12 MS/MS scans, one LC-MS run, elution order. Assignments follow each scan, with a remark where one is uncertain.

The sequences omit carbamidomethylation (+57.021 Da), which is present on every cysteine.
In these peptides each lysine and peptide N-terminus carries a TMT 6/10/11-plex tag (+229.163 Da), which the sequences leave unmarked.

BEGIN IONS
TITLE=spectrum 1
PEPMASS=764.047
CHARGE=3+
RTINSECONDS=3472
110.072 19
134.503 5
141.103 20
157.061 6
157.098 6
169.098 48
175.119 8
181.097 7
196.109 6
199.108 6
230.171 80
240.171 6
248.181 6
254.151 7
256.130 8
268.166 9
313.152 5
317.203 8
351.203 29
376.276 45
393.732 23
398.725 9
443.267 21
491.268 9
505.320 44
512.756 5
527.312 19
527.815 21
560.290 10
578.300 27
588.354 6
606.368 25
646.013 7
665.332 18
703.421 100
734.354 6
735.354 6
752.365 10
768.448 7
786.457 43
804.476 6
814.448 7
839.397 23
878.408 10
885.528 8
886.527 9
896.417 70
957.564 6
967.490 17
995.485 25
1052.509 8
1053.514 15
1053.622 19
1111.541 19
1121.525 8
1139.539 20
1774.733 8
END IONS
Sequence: SSSSSSSGVGSPAVT[+79.9663]PTEK
Conf.: high, 99%
Measured neutral mass: 2289.119 Da
Fragment ions: 141.103 internal PA-CO | 157.098 internal GV | 169.098 internal PA | 181.097 internal PT-H2O | 199.108 internal PT | 230.171 whole tag | 256.130 internal SPA | 268.166 internal PAV | 313.152 internal GSPA | 317.203 b1 | 376.276 y1 | 393.732 y5-H3PO4^2+ | 443.267 y6-H3PO4^2+ | 491.268 b3 | 505.320 y2 | 527.312 y8-H3PO4^2+ | 527.815 y8-H3PO4^2+ 13C | 560.290 b4-H2O | 578.300 b4 | 588.354 y3-H2O | 606.368 y3 | 665.332 b5 | 703.421 y4 | 734.354 b6-H2O | 752.365 b6 | 786.457 y5-H3PO4 | 839.397 b7 | 878.408 b8-H2O | 885.528 y6-H3PO4 | 886.527 y6-H3PO4 13C | 896.417 b8 | 967.490 a9 | 995.485 b9 | 1052.509 b10 | 1053.622 y8-H3PO4 | 1111.541 a11 | 1121.525 b11-H2O | 1139.539 b11

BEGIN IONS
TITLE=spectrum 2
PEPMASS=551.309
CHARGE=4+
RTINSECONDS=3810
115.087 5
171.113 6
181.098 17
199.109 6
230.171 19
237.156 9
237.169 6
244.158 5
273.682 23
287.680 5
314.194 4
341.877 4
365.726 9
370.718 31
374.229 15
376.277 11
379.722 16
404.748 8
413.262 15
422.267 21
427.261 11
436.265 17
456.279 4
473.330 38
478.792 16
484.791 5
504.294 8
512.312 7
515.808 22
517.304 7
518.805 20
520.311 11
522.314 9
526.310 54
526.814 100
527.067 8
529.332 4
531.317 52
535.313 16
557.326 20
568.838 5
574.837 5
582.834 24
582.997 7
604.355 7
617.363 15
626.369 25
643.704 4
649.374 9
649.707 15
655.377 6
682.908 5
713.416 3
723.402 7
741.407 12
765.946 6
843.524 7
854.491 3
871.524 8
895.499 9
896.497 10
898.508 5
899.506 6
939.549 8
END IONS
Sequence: SRTPSLPT[+79.9663]PPTREPK
Conf.: high, 99%
Measured neutral mass: 2201.207 Da
Fragment ions: 171.113 internal TP-CO | 181.098 internal TP-H2O | 199.109 internal TP | 230.171 whole tag | 237.156 b2^2+ | 237.169 y2^2+ | 287.680 b3^2+ | 370.718 b5-H2O^2+ | 376.277 y1 | 379.722 b5^2+ | 427.261 b6-H2O^2+ | 436.265 b6^2+ | 456.279 b2-NH3 | 473.330 y2 | 478.792 y6^2+ | 484.791 b7^2+ | 518.805 y7-NH3^2+ | 526.310 b8-H3PO4^2+ | 526.814 parent-H3PO4^4+ | 527.067 parent-H3PO4^4+ 13C | 557.326 b3-NH3 | 568.838 y8-H3PO4^2+ | 574.837 b9-H3PO4^2+ | 617.363 y9-H3PO4^2+ | 741.407 b5-NH3 | 765.946 y12-H3PO4^2+ | 843.524 a6 | 854.491 b6-NH3 | 871.524 b6 | 939.549 y6-NH3

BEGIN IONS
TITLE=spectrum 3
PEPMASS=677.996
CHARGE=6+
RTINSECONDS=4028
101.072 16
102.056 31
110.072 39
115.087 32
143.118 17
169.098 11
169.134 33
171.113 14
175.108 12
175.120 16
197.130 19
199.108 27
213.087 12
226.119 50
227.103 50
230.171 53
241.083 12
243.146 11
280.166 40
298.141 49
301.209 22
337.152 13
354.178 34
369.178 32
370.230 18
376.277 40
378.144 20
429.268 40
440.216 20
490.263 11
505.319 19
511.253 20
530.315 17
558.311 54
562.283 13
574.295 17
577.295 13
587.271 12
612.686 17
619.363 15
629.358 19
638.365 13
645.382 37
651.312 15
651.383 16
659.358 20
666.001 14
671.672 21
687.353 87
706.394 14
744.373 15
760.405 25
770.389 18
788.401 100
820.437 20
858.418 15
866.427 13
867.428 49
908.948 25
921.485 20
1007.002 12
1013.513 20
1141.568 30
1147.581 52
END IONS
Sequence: AQEETPQQPEAAAAVTTPVT[+79.9663]PAGHSHPETNSNEK
Conf.: medium, 75%
Alternative assignments: AQEETPQQPEAAAAVTTPVTPAGHS[+79.9663]HPETNSNEK [very low, 20%]
The fragments leave the site open.
Measured neutral mass: 4061.932 Da
Fragment ions (best match): 101.072 imm. Q | 102.056 imm. E | 110.072 imm. H | 143.118 internal AV-CO | 169.098 internal PA | 169.134 internal PV-CO | 171.113 internal AV | 197.130 internal PV | 199.108 internal TP | 226.119 internal PQ | 227.103 internal PE | 230.171 whole tag | 298.141 internal PEA | 301.209 b1 | 354.178 internal PQQ | 369.178 internal PEAA | 376.277 y1 | 378.144 internal PVT[+79.9663] | 429.268 b2 | 440.216 internal PEAAA | 505.319 y2 | 511.253 internal PEAAAA | 530.315 a3 | 558.311 b3 | 574.295 y8^2+ | 587.271 internal PAGHSH | 619.363 y3 | 651.312 internal PQQPEA | 659.358 a4 | 687.353 b4 | 706.394 y4 | 760.405 a5 | 770.389 b5-H2O | 788.401 b5 | 820.437 y5 | 858.418 y14-H2O^2+ | 867.428 y14^2+ | 908.948 y15-H3PO4^2+ | 921.485 y6 | 1007.002 y17-H3PO4^2+ | 1013.513 b7 | 1141.568 b8 | 1147.581 y8

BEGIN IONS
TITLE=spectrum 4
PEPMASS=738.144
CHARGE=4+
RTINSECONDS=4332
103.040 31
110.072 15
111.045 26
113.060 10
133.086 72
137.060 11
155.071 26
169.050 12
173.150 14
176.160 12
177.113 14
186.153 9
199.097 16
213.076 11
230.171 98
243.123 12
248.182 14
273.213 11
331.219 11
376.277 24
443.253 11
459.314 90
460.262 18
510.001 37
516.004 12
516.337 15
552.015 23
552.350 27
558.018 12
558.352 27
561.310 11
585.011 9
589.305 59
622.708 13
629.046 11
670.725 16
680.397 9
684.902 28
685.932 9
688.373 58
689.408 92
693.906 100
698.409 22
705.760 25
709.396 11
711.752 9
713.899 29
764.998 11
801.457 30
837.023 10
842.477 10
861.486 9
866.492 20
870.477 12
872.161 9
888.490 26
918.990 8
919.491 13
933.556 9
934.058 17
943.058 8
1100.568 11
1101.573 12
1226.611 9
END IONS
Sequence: TEEVLSPDGS[+79.9663]PSKS[+79.9663]PSKK
Conf.: medium, 65%
Alternative assignments: TEEVLSPDGS[+79.9663]PS[+79.9663]KSPSKK [very low, 20%]; TEEVLSPDGSPS[+79.9663]KS[+79.9663]PSKK [very low, 10%]
The fragments leave the site open.
Measured neutral mass: 2948.547 Da
Fragment ions (best match): 230.171 whole tag | 331.219 b1 | 376.277 y1 | 459.314 y4^2+ | 460.262 b2 | 561.310 a3 | 589.305 b3 | 688.373 b4 | 801.457 b5 | 870.477 b6-H2O | 888.490 b6 | 1100.568 b8 | 1101.573 b8 13C | 1226.611 b10-H3PO4

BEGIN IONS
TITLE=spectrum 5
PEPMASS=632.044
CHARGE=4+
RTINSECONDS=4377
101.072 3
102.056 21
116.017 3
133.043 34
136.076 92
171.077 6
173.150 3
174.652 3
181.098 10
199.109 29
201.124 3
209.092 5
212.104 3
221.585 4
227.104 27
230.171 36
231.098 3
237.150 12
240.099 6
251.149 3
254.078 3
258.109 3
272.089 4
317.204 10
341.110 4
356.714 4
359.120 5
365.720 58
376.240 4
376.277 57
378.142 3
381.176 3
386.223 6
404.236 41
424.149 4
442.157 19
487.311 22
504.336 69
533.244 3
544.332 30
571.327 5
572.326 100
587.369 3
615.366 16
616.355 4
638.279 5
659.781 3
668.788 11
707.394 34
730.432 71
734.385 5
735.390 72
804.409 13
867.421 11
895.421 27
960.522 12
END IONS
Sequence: SSPAYCTS[+79.9663]SSDITEPEQK
Conf.: low, 40%
Alternative assignments: SSPAYCT[+79.9663]SSSDITEPEQK [very low, 25%]; SSPAYCTSS[+79.9663]SDITEPEQK [very low, 20%]; SSPAYCTSSS[+79.9663]DITEPEQK [very low, 15%]
The fragments leave the site open.
Measured neutral mass: 2524.147 Da
Fragment ions (best match): 101.072 imm. Q | 102.056 imm. E | 133.043 imm. C(cam) | 136.076 imm. Y | 199.109 internal EP-CO | 209.092 internal EP-H2O | 227.104 internal EP | 230.171 whole tag | 231.098 internal TE | 240.099 internal EQ-H2O | 258.109 internal EQ | 317.204 b1 | 356.714 y4-H2O^2+ | 365.720 y4^2+ | 376.240 a2 | 376.277 y1 | 386.223 b2-H2O | 404.236 b2 | 487.311 y2-NH3 | 504.336 y2 | 544.332 a4 | 572.326 b4 | 615.366 y3-H2O | 616.355 y3-NH3 | 707.394 a5 | 730.432 y4 | 735.390 b5 | 867.421 a6 | 895.421 b6 | 960.522 y6

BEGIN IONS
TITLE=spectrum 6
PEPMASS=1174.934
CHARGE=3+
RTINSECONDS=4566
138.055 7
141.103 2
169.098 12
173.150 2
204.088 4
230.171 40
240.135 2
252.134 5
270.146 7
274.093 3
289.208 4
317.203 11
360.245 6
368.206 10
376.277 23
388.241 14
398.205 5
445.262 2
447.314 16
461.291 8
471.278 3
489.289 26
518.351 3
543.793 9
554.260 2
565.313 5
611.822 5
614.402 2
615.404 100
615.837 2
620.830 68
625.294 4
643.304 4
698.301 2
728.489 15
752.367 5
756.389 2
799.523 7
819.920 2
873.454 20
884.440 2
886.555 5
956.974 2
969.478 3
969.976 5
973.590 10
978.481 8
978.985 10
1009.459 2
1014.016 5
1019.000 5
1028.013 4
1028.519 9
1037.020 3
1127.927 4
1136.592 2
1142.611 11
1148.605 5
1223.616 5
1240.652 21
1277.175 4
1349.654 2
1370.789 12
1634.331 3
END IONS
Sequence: SATPATDGRAT[+79.9663]PATEESTVPATQSSALPAAK
Conf.: high, 99%
Measured neutral mass: 3521.780 Da
Fragment ions: 141.103 internal PA-CO | 169.098 internal PA | 230.171 whole tag | 240.135 internal PAA | 252.134 internal ATP-H2O | 270.146 internal ATP | 289.208 a1 | 317.203 b1 | 360.245 a2 | 376.277 y1 | 388.241 b2 | 398.205 internal PATQ | 447.314 y2 | 461.291 a3 | 471.278 b3-H2O | 489.289 b3 | 518.351 y3 | 543.793 b9^2+ | 615.404 y4 | 620.830 b11-H3PO4^2+ | 728.489 y5 | 799.523 y6 | 819.920 b15-H3PO4^2+ | 873.454 b7 | 884.440 b16-H3PO4^2+ | 886.555 y7 | 973.590 y8 | 978.481 b18-H3PO4^2+ | 978.985 b18-H3PO4^2+ 13C | 1028.013 b19-H3PO4^2+ | 1028.519 b19-H3PO4^2+ 13C | 1240.652 b11-H3PO4 | 1370.789 y12

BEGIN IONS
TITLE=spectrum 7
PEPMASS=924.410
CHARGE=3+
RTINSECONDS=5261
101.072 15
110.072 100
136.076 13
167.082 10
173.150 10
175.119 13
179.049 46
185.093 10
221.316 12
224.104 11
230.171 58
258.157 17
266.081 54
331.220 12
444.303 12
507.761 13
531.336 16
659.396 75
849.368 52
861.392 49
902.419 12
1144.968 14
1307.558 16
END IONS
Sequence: TLSQS[+79.9663]SESGTLPSGPPGHTM[+15.9949]EVSC
Conf.: very low, 25%
Alternative assignments: TLSQSS[+79.9663]ESGTLPSGPPGHTM[+15.9949]EVSC [very low, 25%]; TLSQSSES[+79.9663]GTLPSGPPGHTM[+15.9949]EVSC [very low, 15%]; TLSQSSESGTLPS[+79.9663]GPPGHTM[+15.9949]EVSC [very low, 10%]
The fragments leave the site open.
Measured neutral mass: 2770.208 Da
Fragment ions (best match): 101.072 imm. Q | 110.072 imm. H | 167.082 internal PS-H2O | 179.049 y1 | 185.093 internal PS | 230.171 whole tag | 266.081 y2 | 331.220 b1 | 444.303 b2 | 531.336 b3 | 659.396 b4

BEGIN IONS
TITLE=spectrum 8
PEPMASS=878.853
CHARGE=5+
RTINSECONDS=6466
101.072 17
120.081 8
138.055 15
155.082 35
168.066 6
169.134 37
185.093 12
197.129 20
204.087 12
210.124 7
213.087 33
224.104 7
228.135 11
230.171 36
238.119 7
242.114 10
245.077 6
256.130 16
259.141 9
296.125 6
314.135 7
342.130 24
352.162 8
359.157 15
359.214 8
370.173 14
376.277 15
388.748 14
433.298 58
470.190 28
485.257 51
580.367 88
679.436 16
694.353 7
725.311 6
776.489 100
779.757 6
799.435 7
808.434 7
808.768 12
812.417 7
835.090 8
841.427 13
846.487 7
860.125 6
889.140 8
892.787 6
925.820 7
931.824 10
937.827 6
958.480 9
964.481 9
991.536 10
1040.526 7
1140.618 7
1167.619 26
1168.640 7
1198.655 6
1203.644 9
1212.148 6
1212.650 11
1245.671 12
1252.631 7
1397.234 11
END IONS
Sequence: EGS[+79.9663]PLKEESLAREDSPLGSPGSQPGTPDEQPVFGK
Conf.: fairly high, 85%
Measured neutral mass: 4389.229 Da
Fragment ions: 101.072 imm. Q | 120.081 imm. F | 224.104 internal GSP-H2O | 230.171 whole tag | 238.119 internal PGT-H2O | 242.114 internal GSP | 256.130 internal PGT | 296.125 internal TPD-H2O | 314.135 internal TPD | 342.130 internal PDE | 359.214 b1 | 370.173 internal PGSQ | 376.277 y1 | 388.748 y5^2+ | 433.298 y2 | 470.190 internal PDEQ | 485.257 b3-H3PO4 | 580.367 y3 | 679.436 y4 | 776.489 y5 | 991.536 b14-H3PO4^2+ | 1040.526 b14^2+ | 1168.640 b18-H3PO4^2+ | 1212.148 b19-H3PO4^2+ | 1212.650 b19-H3PO4^2+ 13C | 1245.671 y9 | 1252.631 b19-NH3^2+

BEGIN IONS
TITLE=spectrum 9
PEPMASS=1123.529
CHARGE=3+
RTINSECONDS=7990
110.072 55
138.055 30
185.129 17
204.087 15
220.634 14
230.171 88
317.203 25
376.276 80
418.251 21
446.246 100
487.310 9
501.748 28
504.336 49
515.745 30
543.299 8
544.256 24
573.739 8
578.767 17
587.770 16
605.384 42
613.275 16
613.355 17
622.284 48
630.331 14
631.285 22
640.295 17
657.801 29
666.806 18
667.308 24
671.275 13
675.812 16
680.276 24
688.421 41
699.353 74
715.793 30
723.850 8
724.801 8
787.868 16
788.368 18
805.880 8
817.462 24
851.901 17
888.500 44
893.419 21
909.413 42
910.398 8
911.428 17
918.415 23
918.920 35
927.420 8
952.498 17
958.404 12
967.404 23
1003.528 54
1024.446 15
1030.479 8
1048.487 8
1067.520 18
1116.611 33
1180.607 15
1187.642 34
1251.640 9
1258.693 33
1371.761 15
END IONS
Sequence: SEPSS[+79.9663]PDHGSSAIEQDLAALDAEM[+15.9949]TQK
Conf.: high, 98%
Measured neutral mass: 3367.565 Da
Fragment ions: 110.072 imm. H | 185.129 internal AI | 230.171 whole tag | 317.203 b1 | 376.276 y1 | 418.251 a2 | 446.246 b2 | 487.310 y2-NH3 | 504.336 y2 | 543.299 b3 | 573.739 b8^2+ | 605.384 y3 | 630.331 b4 | 640.295 b11-H3PO4^2+ | 675.812 b12-H3PO4^2+ | 680.276 b11-H2O^2+ | 688.421 y4-CH4SO | 699.353 b5-H3PO4 | 715.793 b12-H2O^2+ | 724.801 b12^2+ | 817.462 y5-CH4SO | 888.500 y6-CH4SO | 911.428 b7-H3PO4 | 918.415 b16-H3PO4^2+ | 918.920 b16-H3PO4^2+ 13C | 952.498 y6 | 958.404 b16-H2O^2+ | 967.404 b16^2+ | 1003.528 y7-CH4SO | 1048.487 b8-H3PO4 | 1067.520 y7 | 1116.611 y8-CH4SO | 1180.607 y8 | 1187.642 y9-CH4SO | 1251.640 y9 | 1258.693 y10-CH4SO

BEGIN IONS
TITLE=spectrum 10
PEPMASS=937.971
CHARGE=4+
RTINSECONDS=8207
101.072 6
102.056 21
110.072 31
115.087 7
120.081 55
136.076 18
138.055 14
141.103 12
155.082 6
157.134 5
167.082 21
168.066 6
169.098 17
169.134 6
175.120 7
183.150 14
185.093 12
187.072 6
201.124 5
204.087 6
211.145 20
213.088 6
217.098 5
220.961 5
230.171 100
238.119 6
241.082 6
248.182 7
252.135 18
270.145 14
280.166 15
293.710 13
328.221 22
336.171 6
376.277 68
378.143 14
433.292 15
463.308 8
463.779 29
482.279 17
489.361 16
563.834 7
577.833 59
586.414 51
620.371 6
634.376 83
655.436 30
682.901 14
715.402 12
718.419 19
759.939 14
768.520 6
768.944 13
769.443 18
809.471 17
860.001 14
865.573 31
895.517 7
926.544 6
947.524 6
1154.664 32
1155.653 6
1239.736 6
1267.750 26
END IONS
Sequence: HKSDVEIPAT[+79.9663]VTAFSFEDDSAPLS[+79.9663]PLK
Conf.: medium, 75%
Alternative assignments: HKSDVEIPATVT[+79.9663]AFSFEDDSAPLS[+79.9663]PLK [very low, 20%]
The fragments leave the site open.
Measured neutral mass: 3747.855 Da
Fragment ions (best match): 102.056 imm. E | 110.072 imm. H | 120.081 imm. F | 141.103 internal PA-CO | 169.098 internal PA | 183.150 internal IP-CO | 201.124 internal VT | 211.145 internal IP | 230.171 whole tag | 293.710 y3^2+ | 328.221 y4-H3PO4^2+ | 376.277 y1 | 378.143 internal PLS[+79.9663] | 433.292 y6-H3PO4^2+ | 463.779 b4^2+ | 482.279 y6^2+ | 489.361 y2 | 577.833 b6^2+ | 586.414 y3 | 634.376 b7^2+ | 655.436 y4-H3PO4 | 682.901 b8^2+ | 718.419 b9^2+ | 759.939 b10-H3PO4^2+ | 768.520 y5-H3PO4 | 809.471 b11-H3PO4^2+ | 860.001 b12-H3PO4^2+ | 865.573 y6-H3PO4 | 895.517 b13-H3PO4^2+ | 926.544 b4 | 1154.664 b6 | 1267.750 b7

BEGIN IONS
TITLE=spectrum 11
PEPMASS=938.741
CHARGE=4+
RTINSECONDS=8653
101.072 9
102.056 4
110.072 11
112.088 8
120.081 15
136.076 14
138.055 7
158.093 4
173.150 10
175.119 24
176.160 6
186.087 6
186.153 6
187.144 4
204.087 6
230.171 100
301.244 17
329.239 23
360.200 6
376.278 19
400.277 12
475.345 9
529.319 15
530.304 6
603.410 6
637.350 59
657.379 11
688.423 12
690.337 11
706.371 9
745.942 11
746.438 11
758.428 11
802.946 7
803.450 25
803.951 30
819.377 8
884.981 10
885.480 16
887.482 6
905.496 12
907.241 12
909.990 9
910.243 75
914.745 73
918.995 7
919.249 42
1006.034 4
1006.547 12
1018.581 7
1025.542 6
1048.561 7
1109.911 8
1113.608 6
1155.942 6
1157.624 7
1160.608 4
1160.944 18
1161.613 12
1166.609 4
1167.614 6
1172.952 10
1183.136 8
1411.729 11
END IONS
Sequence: VAEQTFIKDDYLETLSS[+79.9663]PKECGLGQR
Conf.: medium, 75%
Alternative assignments: VAEQTFIKDDYLETLS[+79.9663]SPKECGLGQR [very low, 10%]; VAEQTFIKDDYLET[+79.9663]LSSPKECGLGQR [very low, 10%]
The fragments leave the site open.
Measured neutral mass: 3750.935 Da
Fragment ions (best match): 101.072 imm. Q | 102.056 imm. E | 112.088 imm. R-NH3 | 120.081 imm. F | 136.076 imm. Y | 158.093 y1-NH3 | 175.119 y1 | 230.171 whole tag | 301.244 a1 | 329.239 b1 | 360.200 y3 | 400.277 b2 | 529.319 b3 | 530.304 y5 | 637.350 y9^2+ | 657.379 b4 | 688.423 b8^2+ | 690.337 y6 | 745.942 b9^2+ | 746.438 b9^2+ 13C | 758.428 b5 | 803.450 b10^2+ | 803.951 b10^2+ 13C | 819.377 y7 | 884.981 b11^2+ | 885.480 b11^2+ 13C | 887.482 b6-H2O | 905.496 b6 | 1018.581 b7

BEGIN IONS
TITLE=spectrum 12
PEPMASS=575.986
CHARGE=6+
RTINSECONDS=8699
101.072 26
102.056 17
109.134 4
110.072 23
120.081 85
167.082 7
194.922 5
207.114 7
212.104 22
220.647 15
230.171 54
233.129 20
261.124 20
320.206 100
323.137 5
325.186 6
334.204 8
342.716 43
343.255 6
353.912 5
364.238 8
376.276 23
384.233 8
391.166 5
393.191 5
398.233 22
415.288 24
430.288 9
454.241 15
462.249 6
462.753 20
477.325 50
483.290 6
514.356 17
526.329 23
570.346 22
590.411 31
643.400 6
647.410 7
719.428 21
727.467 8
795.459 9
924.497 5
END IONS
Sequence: LSAS[+79.9663]PQEVGKPYLESFQPNLHITK
Conf.: fairly high, 90%
Measured neutral mass: 3449.872 Da
Fragment ions: 101.072 imm. Q | 102.056 imm. E | 110.072 imm. H | 120.081 imm. F | 230.171 whole tag | 325.186 internal PNL | 343.255 b1 | 364.238 y4^2+ | 376.276 y1 | 430.288 b2 | 462.249 internal PNLH | 477.325 y2 | 514.356 internal VGK | 526.329 y7^2+ | 570.346 b4-H3PO4 | 590.411 y3 | 643.400 internal EVGK | 719.428 b10-H3PO4^2+ | 727.467 y4 | 795.459 b6-H3PO4 | 924.497 b7-H3PO4

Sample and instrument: The sample derives from Mus musculus. Sample details: method: TMT labelled, phosphopeptide enrichment, LC-MS/MS. Digestion of the proteins employed trypsin. Frag. method: HCD.